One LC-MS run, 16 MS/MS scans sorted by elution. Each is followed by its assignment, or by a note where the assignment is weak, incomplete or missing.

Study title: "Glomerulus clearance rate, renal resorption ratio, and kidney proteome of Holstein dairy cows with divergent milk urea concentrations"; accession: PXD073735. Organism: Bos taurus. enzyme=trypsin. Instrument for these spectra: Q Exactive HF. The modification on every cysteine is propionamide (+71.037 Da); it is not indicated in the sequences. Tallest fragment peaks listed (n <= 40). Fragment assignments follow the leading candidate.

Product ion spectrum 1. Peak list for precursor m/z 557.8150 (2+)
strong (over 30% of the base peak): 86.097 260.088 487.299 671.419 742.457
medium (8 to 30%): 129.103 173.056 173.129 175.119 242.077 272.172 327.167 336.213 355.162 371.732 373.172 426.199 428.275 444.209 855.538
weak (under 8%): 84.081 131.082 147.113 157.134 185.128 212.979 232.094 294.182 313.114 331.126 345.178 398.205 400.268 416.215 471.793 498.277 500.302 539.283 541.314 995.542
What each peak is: 84.081: immonium K-NH3; 86.097: immonium L/I; 157.134: int. IA-CO; 173.056: b2; 175.119: y1; 185.128: int. IA; 232.094: a3; 242.077: b3-H2O; 260.088: b3; 272.172: y2; 336.213: y6²⁺; 345.178: a4; 355.162: b4-H2O; 371.732: y7²⁺; 373.172: b4; 400.268: y3; 416.215: a5; 426.199: b5-H2O; 428.275: y8²⁺; 444.209: b5; 471.793: y9²⁺; 487.299: y4; 500.302: y10²⁺; 539.283: b6-H2O; 541.314: y5-NH3; 671.419: y6; 742.457: y7; 855.538: y8
Interpretation: DGSIAIASKPR
Certainty: 0.99

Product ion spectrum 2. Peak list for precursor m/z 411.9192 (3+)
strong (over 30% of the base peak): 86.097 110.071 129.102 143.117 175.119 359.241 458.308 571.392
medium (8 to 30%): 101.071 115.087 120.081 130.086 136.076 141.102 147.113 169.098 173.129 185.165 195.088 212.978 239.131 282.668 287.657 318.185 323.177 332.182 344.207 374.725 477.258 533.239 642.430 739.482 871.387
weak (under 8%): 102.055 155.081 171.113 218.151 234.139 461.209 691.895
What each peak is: 86.097: immonium L/I; 101.071: immonium Q; 110.071: immonium H; 141.102: int. PA-CO; 143.117: int. VA-CO; 169.098: int. PA; 171.113: int. VA; 175.119: y1; 239.131: b4-H2O²⁺; 287.657: b5-H2O²⁺; 323.177: b6-H2O²⁺; 332.182: b6²⁺; 359.241: y3; 458.308: y4; 477.258: b4-H2O; 571.392: y5; 642.430: y6; 739.482: y7
Interpretation: HKQTPALVALR
Certainty: 0.99

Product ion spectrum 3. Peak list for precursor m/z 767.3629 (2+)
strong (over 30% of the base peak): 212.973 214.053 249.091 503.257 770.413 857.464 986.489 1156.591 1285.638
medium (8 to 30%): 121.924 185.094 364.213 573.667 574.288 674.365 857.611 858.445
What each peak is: 249.091: b2; 503.257: y5; 574.288: y6; 770.413: y8; 857.464: y9; 986.489: y10; 1156.591: y12; 1285.638: y13
Interpretation: TM(+15.99)EGLESPVAGPSSR
Certainty: 0.99

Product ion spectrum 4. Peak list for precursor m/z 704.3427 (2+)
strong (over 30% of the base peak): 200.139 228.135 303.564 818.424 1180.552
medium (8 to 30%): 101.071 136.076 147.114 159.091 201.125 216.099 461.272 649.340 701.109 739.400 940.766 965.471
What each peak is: 101.071: immonium Q; 147.114: y1; 200.139: a2; 201.125: int. LS; 216.099: int. SQ; 228.135: b2; 461.272: y4; 818.424: y7; 965.471: y8; 1180.552: y10
Interpretation: NLSQM(+15.99)LDEVNTK
Certainty: 0.90

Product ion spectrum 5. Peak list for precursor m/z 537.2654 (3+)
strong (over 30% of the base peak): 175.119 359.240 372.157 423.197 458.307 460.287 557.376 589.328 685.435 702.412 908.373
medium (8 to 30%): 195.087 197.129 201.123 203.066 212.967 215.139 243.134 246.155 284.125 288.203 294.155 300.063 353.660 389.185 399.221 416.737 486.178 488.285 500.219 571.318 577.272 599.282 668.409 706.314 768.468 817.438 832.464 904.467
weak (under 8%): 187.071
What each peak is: 175.119: y1; 187.071: int. GE; 195.087: b2; 203.066: int. SD; 284.125: int. EPG; 288.203: y2; 294.155: b3; 353.660: b7²⁺; 359.240: y3; 423.197: b4; 460.287: y4; 486.178: int. PGESD; 571.318: y5-H2O; 577.272: b6; 589.328: y5; 702.412: y6; 706.314: b7; 817.438: y7; 904.467: y8; 908.373: b9
Interpretation: GHVEPGESDLETALR
Certainty: 0.99
Further peaks fit a co-eluting peptide: ELM(+15.99)QVVLAR [z=2] - 243.134: b2; 246.155: y2; 458.307: y4; 557.376: y5; 685.435: y6; 832.464: y7

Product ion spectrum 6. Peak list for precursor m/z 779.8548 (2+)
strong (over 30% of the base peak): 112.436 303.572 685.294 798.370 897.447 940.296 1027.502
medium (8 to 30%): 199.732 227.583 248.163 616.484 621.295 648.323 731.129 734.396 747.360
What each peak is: 621.295: y5-CH4SO; 685.294: y5; 798.370: y6; 897.447: y7
Interpretation: TDNTTEVIYEAM(+15.99)R
Certainty: 0.90

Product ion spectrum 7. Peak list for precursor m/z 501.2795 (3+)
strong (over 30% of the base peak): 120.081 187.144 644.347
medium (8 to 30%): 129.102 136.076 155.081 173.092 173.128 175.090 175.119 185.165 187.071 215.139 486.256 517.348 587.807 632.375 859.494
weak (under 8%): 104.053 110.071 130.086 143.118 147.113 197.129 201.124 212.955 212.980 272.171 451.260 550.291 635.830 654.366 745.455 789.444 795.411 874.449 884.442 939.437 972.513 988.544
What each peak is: 175.119: y1; 187.071: int. GE; 187.144: a2; 197.129: b2-H2O; 215.139: b2; 486.256: y8-NH3²⁺; 517.348: y4; 550.291: y9-H2O²⁺; 587.807: y10²⁺; 632.375: y5; 635.830: y11-NH3²⁺; 644.347: y11²⁺; 745.455: y6; 859.494: y7; 988.544: y8
Interpretation: TILGEENLDTLKR
Certainty: 0.99

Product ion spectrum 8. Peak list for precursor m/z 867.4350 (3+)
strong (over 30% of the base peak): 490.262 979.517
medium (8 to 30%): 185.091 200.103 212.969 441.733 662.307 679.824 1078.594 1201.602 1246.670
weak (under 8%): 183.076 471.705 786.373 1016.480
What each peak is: 183.076: b2-NH3; 185.091: int. PS; 200.103: b2; 441.733: y8²⁺; 490.262: y9²⁺; 979.517: y9; 1078.594: y10; 1246.670: y12
Interpretation: AQPSPVQHQFSM(+15.99)PAVPPPEEVVGR
Certainty: 0.60

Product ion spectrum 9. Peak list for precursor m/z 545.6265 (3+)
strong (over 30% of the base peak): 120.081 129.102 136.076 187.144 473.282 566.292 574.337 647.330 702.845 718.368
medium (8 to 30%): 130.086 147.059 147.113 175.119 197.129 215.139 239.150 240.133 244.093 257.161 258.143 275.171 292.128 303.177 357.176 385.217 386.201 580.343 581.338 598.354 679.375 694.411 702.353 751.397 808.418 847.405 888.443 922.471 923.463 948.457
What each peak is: 120.081: immonium F; 175.119: y1; 303.177: y2; 473.282: y4; 574.337: b5; 647.330: y5; 718.368: y6; 847.405: y7; 948.457: y8
Interpretation: KFANILTEACGLQR
Certainty: 0.99
Further peaks fit a co-eluting peptide: QKVEILNELYQQK [z=3] - 147.113: y1; 257.161: b2; 275.171: y2; 566.292: y4; 598.354: b5; 679.375: y5; 808.418: y6

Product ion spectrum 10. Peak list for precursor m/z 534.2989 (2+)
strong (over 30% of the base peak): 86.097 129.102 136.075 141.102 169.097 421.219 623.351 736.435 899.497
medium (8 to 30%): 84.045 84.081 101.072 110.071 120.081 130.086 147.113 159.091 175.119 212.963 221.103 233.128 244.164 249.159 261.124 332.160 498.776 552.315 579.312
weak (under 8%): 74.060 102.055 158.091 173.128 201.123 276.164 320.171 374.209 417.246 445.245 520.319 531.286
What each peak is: 74.060: immonium T; 86.097: immonium L/I; 136.075: immonium Y; 141.102: a2; 158.091: y1-NH3; 169.097: b2; 175.119: y1; 233.128: int. PY-CO; 261.124: int. PY; 276.164: y2; 332.160: b3; 374.209: int. PYI; 417.246: a4; 445.245: b4; 498.776: y8²⁺; 552.315: y4; 623.351: y5; 736.435: y6; 899.497: y7
Interpretation: APYIAYLTR
Certainty: 0.99

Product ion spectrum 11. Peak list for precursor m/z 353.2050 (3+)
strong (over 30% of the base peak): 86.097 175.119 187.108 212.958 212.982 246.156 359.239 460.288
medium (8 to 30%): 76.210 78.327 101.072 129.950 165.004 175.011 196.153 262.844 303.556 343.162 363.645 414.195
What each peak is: 86.097: immonium L/I; 101.072: immonium Q; 175.119: y1; 187.108: a2; 246.156: y2; 343.162: b3; 359.239: y3; 414.195: b4; 460.288: y4
Interpretation: DVQAALTLAR
Certainty: 0.99

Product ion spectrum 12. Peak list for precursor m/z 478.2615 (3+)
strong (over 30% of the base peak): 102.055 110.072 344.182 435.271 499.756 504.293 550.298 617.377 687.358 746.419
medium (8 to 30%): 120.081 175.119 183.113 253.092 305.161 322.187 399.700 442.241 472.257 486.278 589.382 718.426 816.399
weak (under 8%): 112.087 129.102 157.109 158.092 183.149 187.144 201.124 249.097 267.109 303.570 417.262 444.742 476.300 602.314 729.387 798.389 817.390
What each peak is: 102.055: immonium E; 110.072: immonium H; 112.087: immonium R-NH3; 120.081: immonium F; 157.109: y1-H2O; 158.092: y1-NH3; 175.119: y1; 183.113: int. SL-H2O; 201.124: int. SL; 249.097: int. EH-H2O; 253.092: int. HD; 267.109: int. EH; 305.161: y2-NH3; 322.187: y2; 344.182: y5²⁺; 399.700: y6-H2O²⁺; 417.262: b3; 435.271: y3; 442.241: b7²⁺; 472.257: p-H2O³⁺; 476.300: a4; 486.278: b4-H2O; 499.756: b8²⁺; 504.293: b4; 550.298: y4; 589.382: a5; 617.377: b5; 687.358: y5; 718.426: a6; 729.387: b6-NH3; 746.419: b6; 798.389: y6-H2O; 816.399: y6
Interpretation: RIFSLEHDIFR
Certainty: 0.99

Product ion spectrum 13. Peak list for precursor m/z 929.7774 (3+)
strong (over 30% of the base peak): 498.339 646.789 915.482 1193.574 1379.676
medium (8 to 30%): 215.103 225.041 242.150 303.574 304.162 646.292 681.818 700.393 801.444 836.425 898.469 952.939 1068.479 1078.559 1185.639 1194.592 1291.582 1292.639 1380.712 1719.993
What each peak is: 215.103: int. VD; 242.150: b2; 498.339: y4; 646.292: b12-H2O²⁺; 646.789: b12-NH3²⁺; 681.818: y12-NH3²⁺; 700.393: y6; 801.444: y7; 898.469: y8-NH3; 915.482: y8; 1068.479: b9; 1078.559: y9; 1193.574: y10; 1291.582: b12-H2O; 1292.639: y11; 1379.676: y12
Interpretation: IQGM(+15.99)EHLENGPSVSVDYNTSDPLIR
Certainty: 0.90

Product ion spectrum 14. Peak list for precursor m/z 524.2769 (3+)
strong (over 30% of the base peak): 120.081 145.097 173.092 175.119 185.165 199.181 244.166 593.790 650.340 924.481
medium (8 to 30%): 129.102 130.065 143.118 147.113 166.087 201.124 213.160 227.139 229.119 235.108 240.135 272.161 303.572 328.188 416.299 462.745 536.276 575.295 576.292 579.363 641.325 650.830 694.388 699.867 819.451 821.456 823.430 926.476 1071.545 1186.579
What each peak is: 120.081: immonium F; 145.097: a2; 173.092: b2; 175.119: y1; 185.165: int. VL-CO; 201.124: int. LD-CO; 213.160: int. VL; 229.119: int. LD; 244.166: a3; 272.161: b3; 328.188: int. VLD; 416.299: y3; 462.745: y7²⁺; 536.276: y8²⁺; 579.363: y4; 593.790: y9²⁺; 641.325: y10-H2O²⁺; 650.340: y10²⁺; 694.388: y5; 699.867: y11²⁺; 823.430: y6; 924.481: y7; 1071.545: y8; 1186.579: y9
Interpretation: TAVLDFTEDYLKR
Certainty: 0.99

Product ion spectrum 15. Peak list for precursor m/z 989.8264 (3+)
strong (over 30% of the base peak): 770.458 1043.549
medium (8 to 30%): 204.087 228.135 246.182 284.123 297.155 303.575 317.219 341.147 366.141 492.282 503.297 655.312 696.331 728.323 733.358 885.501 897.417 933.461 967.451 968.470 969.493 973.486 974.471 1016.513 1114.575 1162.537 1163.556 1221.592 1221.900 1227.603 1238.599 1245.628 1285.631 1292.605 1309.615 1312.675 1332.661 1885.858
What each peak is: 228.135: int. NI; 246.182: y2; 317.219: y3; 503.297: y4; 770.458: y7; 969.493: y9-NH3; 973.486: b9-H2O; 974.471: b9-NH3; 1043.549: y10; 1114.575: y11; 1162.537: b11; 1227.603: y12-H2O; 1245.628: y12; 1292.605: b12-NH3; 1309.615: b12; 1332.661: y13
Interpretation: VNYGQTTNINGFVGAVSMAGTDPGLWAVK
Certainty: 0.90

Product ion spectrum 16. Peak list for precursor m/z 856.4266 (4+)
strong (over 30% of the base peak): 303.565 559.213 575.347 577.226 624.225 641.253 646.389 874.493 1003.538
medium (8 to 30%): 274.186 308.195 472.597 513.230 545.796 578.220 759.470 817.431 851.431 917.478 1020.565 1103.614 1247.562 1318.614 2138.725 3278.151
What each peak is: 274.186: y2; 308.195: int. PPL; 513.230: b6-CH4SO; 559.213: b6-H2O; 575.347: y5; 577.226: b6; 641.253: int. PDEQGN; 646.389: y6; 759.470: y7; 874.493: y8; 1003.538: y9; 1103.614: y20²⁺
Interpretation: GADM(+15.99)SVPDEQGNPPLWLALANNLEDIASTLVR
Certainty: 0.90